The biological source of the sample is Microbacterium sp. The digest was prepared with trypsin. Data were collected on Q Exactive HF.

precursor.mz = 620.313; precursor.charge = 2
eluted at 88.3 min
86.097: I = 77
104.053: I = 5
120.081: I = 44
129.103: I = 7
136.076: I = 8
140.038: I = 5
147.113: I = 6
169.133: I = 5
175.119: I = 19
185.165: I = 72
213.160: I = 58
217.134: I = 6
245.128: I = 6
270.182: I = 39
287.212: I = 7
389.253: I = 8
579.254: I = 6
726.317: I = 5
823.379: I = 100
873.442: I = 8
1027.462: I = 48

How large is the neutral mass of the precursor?
1238.611 Da. Working: subtract the proton mass 1.00728 from the m/z, then multiply by 2.

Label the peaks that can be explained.
ion	m/z
imm L/I	86.10
imm M	104.05
imm F	120.08
y1	175.12
a2	185.17
b2	213.16
int FP-CO	217.13
int FP	245.13
b3	270.18
y5	579.25
y6	726.32
y7	823.38
y9	1027.46

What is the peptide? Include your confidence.
VLGFPFSMGER (near certain)

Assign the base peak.
m/z: 823.379 | Ion: y7 | Description: the last 7 residues (PFSMGER), charge 1+

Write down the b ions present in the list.
b2 and b3.

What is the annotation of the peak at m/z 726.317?
It is y6 at m/z 726.317: the last 6 residues (FSMGER), charge 1+.